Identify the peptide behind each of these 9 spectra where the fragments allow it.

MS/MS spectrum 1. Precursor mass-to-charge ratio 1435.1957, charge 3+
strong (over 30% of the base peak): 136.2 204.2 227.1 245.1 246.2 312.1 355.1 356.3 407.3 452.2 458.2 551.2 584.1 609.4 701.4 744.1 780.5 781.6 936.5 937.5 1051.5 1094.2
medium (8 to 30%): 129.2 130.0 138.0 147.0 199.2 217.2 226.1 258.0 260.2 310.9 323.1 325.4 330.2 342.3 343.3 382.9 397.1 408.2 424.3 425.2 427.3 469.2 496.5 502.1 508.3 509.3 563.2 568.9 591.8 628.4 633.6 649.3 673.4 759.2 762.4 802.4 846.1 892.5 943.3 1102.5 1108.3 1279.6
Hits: unassigned

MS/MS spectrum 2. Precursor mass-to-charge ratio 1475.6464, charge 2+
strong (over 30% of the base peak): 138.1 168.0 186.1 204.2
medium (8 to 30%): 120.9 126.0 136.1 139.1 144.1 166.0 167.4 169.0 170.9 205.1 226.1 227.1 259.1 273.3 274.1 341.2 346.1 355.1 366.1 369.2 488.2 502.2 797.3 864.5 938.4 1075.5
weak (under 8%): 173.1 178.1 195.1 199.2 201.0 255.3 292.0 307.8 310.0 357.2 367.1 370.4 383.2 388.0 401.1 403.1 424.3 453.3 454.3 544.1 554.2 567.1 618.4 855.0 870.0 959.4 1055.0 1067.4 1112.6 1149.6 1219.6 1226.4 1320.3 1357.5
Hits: unassigned

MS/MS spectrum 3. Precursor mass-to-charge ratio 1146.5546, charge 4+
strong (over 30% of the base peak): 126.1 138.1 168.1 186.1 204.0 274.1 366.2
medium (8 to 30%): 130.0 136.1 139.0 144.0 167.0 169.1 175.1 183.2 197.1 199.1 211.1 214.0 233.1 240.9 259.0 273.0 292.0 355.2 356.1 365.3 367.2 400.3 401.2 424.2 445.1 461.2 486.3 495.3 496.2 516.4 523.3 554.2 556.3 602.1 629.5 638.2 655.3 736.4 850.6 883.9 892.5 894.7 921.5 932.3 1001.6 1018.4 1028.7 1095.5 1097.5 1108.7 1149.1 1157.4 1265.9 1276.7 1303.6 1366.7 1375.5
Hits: unassigned

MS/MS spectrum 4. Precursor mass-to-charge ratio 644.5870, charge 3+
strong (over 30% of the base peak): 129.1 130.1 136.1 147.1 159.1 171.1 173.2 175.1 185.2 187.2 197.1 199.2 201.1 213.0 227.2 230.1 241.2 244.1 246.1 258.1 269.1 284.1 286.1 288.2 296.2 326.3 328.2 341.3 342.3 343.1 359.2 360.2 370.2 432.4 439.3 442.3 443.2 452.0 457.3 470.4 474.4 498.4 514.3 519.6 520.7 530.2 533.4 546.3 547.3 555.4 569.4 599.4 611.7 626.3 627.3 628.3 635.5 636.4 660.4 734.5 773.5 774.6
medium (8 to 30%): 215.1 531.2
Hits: unknown

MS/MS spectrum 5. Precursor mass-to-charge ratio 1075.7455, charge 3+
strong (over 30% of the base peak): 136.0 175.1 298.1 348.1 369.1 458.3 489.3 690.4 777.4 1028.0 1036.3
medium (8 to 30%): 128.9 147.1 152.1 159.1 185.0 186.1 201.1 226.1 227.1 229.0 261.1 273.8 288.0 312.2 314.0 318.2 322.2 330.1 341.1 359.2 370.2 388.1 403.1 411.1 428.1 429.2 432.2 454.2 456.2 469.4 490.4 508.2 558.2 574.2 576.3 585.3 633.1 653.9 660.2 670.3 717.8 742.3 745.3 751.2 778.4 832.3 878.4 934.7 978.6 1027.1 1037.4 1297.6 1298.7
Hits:
1. (ac)-ADS(ph)ASESDTDAAGGGPAAMQSSCSATSGGSGGGGGGK | 0.60
2. (ac)-ADSAS(ph)ESDTDAAGGGPAAMQSSCSATSGGSGGGGGGK | 0.15
3. (ac)-ADSASESDT(ph)DAAGGGPAAMQSSCSATSGGSGGGGGGK | 0.10
4. (ac)-ADSASES(ph)DTDAAGGGPAAMQSSCSATSGGSGGGGGGK | 0.05
Protein: Coiled-coil domain-containing protein 6 (Ccdc6, D3YZP9); Location: 2-38
Assigned peaks (best match): y(1) (147.1), a(2) (201.1), b(2) (229.0), y(3) (261.1), b(3)-H3PO4 (298.1), y(4) (318.2), b(4)-H3PO4 (369.1), y(6) (432.2), b(5)-H3PO4 (456.2), y(7) (489.3), y(7) isotope (490.4), y(8)-H2O (558.2), y(8) (576.3), b(6)-H3PO4 (585.3), y(9) (633.1), y(10) (690.4), y(11) (777.4), y(12) (878.4), y(14) (1036.3), y(14) isotope (1037.4)

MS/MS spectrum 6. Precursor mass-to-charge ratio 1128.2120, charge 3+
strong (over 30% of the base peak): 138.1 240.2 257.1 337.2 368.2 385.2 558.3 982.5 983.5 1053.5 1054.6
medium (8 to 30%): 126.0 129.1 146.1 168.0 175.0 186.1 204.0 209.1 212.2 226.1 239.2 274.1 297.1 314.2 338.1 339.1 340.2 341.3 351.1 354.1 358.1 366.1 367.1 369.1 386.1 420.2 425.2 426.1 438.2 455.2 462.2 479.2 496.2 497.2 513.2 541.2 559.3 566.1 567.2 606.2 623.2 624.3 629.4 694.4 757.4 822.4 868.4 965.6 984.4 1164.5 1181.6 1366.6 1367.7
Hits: unidentified

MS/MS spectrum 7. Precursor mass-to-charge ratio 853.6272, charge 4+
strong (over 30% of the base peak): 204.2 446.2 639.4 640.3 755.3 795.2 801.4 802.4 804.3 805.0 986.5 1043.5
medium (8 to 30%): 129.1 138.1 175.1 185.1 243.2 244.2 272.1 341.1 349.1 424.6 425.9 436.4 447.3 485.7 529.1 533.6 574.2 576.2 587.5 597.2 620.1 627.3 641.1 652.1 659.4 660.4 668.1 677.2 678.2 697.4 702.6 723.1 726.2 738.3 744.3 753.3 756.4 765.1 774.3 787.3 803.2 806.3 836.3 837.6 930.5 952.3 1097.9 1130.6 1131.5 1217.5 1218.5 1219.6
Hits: unassigned

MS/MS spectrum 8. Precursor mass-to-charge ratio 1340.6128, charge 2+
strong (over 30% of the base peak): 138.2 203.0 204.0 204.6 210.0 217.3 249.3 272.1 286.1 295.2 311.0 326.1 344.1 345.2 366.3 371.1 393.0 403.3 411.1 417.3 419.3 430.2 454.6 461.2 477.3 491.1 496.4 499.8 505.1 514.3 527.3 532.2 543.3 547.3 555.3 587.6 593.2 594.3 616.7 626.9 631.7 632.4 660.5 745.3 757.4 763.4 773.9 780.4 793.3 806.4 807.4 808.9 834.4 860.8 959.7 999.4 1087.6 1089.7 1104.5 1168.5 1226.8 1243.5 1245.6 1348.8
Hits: none found

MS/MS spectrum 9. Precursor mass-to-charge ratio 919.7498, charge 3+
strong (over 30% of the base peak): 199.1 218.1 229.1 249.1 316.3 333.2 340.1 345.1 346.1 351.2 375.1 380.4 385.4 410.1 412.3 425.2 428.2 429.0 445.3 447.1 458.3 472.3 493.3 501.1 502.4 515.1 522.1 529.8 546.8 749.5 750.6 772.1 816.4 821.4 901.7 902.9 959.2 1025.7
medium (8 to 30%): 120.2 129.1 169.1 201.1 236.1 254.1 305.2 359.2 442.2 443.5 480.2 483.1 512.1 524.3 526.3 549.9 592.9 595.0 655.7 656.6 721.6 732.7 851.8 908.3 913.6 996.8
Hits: no reliable match

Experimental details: Source species: Mus musculus. What were the spectra measured on? Orbitrap Fusion Lumos. The fragment scans are low resolution (about ±0.5 m/z).